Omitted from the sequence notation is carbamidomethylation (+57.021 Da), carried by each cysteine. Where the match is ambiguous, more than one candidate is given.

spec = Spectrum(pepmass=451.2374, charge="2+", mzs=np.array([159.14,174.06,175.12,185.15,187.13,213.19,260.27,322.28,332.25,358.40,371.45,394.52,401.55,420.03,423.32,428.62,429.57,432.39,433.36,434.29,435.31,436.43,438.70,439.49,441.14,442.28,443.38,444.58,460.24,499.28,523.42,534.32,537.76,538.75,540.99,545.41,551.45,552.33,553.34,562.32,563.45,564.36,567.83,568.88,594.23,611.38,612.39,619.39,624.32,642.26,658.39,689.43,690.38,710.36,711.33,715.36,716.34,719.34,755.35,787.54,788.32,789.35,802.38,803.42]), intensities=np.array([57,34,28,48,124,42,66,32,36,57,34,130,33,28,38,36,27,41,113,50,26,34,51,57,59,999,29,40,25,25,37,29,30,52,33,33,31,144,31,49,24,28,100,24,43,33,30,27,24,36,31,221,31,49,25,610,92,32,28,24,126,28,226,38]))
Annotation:
260.27  y2+
552.33  y4+
715.36  y5+
802.38  y6+
187.13  b2+
642.26  b5+
755.35  b6+
534.32  y4-H2O+
332.25  b3-H2O+
624.32  b5-H2O+
159.14  a2+
322.28  a3+
442.28  precursor-H2O++
553.34  y4+ iso1
716.34  y5+ iso1
803.42  y6+ iso1
Suggested sequence: VSYYEIK
Match confidence: 0.98
Alternatives: n/a
Modifications: none; Molecular formula: C43H64N8O13; Calculated monoisotopic mass: 900.4593 Da; Bond coverage: 5 of 6; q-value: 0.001; From protein: NAD(+) kinase (CGI_10011101, K1QXJ1); Protein's organism: Magallana gigas; Precursor neutral mass: 900.460 Da

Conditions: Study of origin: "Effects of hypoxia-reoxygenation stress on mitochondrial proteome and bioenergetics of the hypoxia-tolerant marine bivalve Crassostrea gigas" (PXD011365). The sample is from Magallana gigas. Sample details: material: gill mitochondria; extract: phosphoprotein-enriched mitochondrial proteins. The peptides come from proteins digested with trypsin. Fragment tolerance: 0.5 m/z.